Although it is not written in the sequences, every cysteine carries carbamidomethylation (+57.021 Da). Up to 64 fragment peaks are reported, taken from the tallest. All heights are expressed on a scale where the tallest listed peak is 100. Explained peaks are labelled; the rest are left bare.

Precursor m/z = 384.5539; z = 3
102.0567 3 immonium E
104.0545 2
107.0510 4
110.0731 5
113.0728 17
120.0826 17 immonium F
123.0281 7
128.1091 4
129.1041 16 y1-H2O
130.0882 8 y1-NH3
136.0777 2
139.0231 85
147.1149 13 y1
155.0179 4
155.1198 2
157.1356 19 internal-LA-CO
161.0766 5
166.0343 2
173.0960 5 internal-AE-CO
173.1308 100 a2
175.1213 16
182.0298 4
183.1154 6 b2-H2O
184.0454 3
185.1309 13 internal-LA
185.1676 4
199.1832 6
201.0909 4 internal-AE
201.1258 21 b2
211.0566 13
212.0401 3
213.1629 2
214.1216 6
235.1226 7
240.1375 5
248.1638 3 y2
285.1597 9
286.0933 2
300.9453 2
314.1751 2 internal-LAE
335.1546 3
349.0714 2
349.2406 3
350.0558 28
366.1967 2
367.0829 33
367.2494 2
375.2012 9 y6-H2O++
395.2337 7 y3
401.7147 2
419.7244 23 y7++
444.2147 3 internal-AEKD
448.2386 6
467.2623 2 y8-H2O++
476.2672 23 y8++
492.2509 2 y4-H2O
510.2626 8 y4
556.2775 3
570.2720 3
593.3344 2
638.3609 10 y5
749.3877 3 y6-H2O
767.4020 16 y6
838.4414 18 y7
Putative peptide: SLLAEKDFTK (99%)
Theoretical neutral mass: 1150.6234 Da; Error: +14.3 ppm; Share of listed intensity explained: 53%; Taxon: Carnobacterium maltaromaticum; Stretches of unproven order: S1-L2

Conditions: Recorded for this sample: material: bacterial cells; medium: meat simulation medium; time: exponential growth phase. Enzyme used for proteolysis: trypsin. Fragment spectra were generated by HCD and measured on Q Exactive HF-X.